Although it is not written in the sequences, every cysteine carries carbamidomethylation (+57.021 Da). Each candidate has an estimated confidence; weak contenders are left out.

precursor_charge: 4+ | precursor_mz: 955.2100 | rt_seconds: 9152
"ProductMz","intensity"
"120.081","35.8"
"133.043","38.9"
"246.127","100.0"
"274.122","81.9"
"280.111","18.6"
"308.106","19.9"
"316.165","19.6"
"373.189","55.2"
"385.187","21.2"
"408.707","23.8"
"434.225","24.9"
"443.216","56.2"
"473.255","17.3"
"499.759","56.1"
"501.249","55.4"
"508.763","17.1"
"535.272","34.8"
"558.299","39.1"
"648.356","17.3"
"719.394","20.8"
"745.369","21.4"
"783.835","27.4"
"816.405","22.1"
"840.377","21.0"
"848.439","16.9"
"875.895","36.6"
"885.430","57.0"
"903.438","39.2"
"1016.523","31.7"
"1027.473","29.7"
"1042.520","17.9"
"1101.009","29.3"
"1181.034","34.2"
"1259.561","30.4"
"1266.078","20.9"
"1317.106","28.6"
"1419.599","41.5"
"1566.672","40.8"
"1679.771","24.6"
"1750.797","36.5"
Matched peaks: a_2 = 246.127; b_2 = 274.122; b_9-H2O = 885.430; b_5 = 501.249; b_3 = 373.189; y_13 = 1419.599; y_14 = 1566.672; b_9 = 903.438; a_1 = 133.043; y_16(2+) = 875.895; y_16 = 1750.797; imm F = 120.081; y_5 = 535.272; y_21(2+) = 1181.034; b_10 = 1016.523; y_12 = 1259.561; y_19(2+) = 1027.473; y_20(2+) = 1101.009; y_14(2+) = 783.835; y_4 = 434.225; y_15 = 1679.771; b_8 = 816.405; b_7 = 745.369; y_15(2+) = 840.377; y_23(2+) = 1266.078; y_7 = 719.394; int CF = 308.106; y_6-NH3(2+) = 316.165; int CF-CO = 280.111; y_10 = 1042.520; y_6 = 648.356; a_5 = 473.255; y_8 = 848.439
Top hit: CLVGAPFASLVATGLCFFGVALFCGCGHEALTGTEK, confident, 99%
Bonds covered: 22 of 35 | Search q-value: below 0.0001 | Protein match: Myelin proteolipid protein (Plp1, P60202) | Protein's organism: Mus musculus

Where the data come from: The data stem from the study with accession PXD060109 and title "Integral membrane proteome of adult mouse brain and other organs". Organism: Mus musculus. The sample: genotype: wild type; material: forebrain; extract: integral membrane fraction (carbonate-extracted); time: adult. The protease here was trypsin.